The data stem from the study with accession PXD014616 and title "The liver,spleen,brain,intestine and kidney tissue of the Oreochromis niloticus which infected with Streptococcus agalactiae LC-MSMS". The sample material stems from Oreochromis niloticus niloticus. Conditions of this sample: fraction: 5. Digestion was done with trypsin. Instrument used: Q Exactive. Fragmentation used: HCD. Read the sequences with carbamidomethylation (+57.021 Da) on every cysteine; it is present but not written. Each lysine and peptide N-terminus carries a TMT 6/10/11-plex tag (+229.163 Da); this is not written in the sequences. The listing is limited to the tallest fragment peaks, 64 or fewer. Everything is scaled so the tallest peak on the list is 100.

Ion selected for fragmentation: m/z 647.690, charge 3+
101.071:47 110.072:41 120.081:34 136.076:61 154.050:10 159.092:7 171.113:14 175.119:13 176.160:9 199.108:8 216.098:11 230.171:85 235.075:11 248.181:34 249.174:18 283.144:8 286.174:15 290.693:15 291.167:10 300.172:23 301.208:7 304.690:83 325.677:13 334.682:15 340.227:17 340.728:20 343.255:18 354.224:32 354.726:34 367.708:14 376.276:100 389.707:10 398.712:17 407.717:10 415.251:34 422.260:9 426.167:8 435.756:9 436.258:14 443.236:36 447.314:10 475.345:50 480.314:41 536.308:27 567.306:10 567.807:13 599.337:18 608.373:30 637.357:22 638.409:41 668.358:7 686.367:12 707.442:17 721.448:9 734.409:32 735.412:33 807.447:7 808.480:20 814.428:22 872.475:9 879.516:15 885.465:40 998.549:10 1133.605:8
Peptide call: ANPSSQALASM(ox)YVK (prob. 0.99)
Modifications: oxidation on M11
Calculated monoisotopic mass: 1940.0443 Da
Cleavages seen: 11 of 13
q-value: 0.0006
Source protein: Uncharacterized protein (LOC100534459, I3JKA2)
Location: 702-715
Stretches of unproven order: P3-S4, S10-M11
Peaks accounted for: immonium Q at 101.071, immonium Y at 136.076, intact tag at 230.171, b1 at 301.208, y1 at 376.276, b2 at 415.251, y2 at 475.345, b4 at 599.337, y3 at 638.409, b5-H2O at 668.358, b5 at 686.367, y4-CH4SO at 721.448, y5-CH4SO at 808.480, b6 at 814.428, y5 at 872.475, y6-CH4SO at 879.516, b7 at 885.465, b8 at 998.549